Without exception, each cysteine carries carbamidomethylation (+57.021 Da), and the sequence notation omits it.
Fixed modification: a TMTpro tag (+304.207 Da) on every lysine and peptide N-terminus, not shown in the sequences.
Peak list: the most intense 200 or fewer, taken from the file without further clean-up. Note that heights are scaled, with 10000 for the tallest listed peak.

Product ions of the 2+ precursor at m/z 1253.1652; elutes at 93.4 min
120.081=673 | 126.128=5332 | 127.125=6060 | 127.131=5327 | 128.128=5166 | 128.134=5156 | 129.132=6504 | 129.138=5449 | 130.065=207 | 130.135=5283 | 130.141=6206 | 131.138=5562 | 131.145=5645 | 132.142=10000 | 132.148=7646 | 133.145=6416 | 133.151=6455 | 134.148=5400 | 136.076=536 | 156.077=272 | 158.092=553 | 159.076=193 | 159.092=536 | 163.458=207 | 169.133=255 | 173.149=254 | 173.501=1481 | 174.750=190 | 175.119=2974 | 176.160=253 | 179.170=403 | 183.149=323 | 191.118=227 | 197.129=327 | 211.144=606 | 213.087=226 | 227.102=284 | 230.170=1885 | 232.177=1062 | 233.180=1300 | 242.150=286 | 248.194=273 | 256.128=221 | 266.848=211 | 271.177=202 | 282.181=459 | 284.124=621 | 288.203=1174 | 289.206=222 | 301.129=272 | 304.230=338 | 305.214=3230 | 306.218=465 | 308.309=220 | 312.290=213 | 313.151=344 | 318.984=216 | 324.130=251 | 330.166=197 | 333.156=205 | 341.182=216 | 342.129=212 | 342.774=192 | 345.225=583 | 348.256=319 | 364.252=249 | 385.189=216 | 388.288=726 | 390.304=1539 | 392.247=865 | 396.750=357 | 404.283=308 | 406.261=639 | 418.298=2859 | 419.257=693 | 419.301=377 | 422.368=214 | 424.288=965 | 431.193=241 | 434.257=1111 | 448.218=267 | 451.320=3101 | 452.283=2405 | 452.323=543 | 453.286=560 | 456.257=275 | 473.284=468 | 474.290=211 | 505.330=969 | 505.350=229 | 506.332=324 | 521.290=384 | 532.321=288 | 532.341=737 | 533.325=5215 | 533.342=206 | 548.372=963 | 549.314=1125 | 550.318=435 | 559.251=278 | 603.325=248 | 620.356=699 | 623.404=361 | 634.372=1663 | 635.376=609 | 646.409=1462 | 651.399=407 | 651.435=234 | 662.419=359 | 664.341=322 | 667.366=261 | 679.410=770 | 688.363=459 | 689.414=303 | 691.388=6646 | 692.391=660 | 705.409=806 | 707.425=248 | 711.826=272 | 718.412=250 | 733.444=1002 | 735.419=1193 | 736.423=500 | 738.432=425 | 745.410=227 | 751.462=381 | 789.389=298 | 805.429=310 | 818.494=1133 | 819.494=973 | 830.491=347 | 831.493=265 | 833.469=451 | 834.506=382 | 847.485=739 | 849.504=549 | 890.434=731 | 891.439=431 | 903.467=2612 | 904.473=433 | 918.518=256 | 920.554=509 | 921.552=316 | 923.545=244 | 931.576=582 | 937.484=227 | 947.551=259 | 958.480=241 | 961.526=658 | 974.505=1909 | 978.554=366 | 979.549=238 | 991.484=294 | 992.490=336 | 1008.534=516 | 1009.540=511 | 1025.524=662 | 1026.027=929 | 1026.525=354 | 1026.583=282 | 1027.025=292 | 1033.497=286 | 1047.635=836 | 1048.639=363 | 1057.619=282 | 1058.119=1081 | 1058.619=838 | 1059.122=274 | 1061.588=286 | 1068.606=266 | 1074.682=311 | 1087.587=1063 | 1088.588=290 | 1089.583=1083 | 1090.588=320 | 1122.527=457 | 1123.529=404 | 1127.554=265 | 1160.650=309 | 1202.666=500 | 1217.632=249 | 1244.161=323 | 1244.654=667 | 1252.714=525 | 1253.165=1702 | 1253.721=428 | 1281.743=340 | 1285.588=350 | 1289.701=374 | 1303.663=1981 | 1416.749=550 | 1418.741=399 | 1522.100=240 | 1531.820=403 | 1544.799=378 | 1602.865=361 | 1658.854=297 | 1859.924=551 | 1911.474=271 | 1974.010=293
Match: LDLSNNQISELAPDAFQGLR (prob. 99%)
Mods: only the fixed ones
Chemical formula: C103[13C]7H178N28[15N]2O36
Monoisotopic mass: 2504.3196 Da
Matched intensity: 71%
Bond coverage: 18 of 19
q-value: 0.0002
From protein: Slit homolog 2 protein (Slit2, Q9WVC1)
Position in protein: 333-352
Protein's organism: Rattus norvegicus
Observed mass: 2504.316 Da
Identified fragments: 120.08 = imm F, 126.13 = tag reporter, 127.13 = tag reporter, 127.13 = tag reporter, 128.13 = tag reporter, 128.13 = tag reporter, 129.13 = tag reporter, 129.14 = tag reporter, 130.14 = tag reporter, 130.14 = tag reporter, 131.14 = tag reporter, 131.15 = tag reporter, 132.14 = tag reporter, 132.15 = tag reporter, 133.15 = tag reporter, 133.15 = tag reporter, 134.15 = tag reporter, 158.09 = y1-NH3, 175.12 = y1, 213.09 = internal PD, 242.15 = internal QI, 271.18 = y2-NH3, 282.18 = internal LAP, 284.12 = internal APD, 288.20 = y2, 289.21 = y2 isotope, 305.21 = cleaved tag, 306.22 = cleaved tag isotope, 330.17 = internal ISE, 333.16 = internal FQG, 345.23 = y3, 390.30 = a1, 418.30 = b1, 419.30 = b1 isotope, 431.19 = internal PDAF, 456.26 = y4-NH3, 473.28 = y4, 474.29 = y4 isotope, 505.33 = a2, 506.33 = a2 isotope, 533.33 = b2, 559.25 = internal PDAFQ, 603.33 = y5-NH3, 620.36 = y5, 646.41 = b3, 691.39 = y6, 692.39 = y6 isotope, 733.44 = b4, 789.39 = y7-NH3, 819.49 = a5, 847.49 = b5, 903.47 = y8, 904.47 = y8 isotope, 961.53 = b6, 974.51 = y9, 1061.59 = a7, 1087.59 = y10, 1088.59 = y10 isotope, 1089.58 = b7, 1090.59 = b7 isotope, 1202.67 = b8, 1244.16 = parent-H2O 2+, 1244.65 = parent-NH3 2+, 1253.17 = parent 2+, 1289.70 = b9, 1303.66 = y12, 1416.75 = y13, 1418.74 = b10, 1531.82 = b11, 1544.80 = y14, 1602.87 = b12, 1658.85 = y15, 1859.92 = y17

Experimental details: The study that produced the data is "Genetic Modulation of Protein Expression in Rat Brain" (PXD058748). The sample comes from Rattus norvegicus. The proteins had been digested by trypsin. Acquired on Orbitrap Fusion with HCD.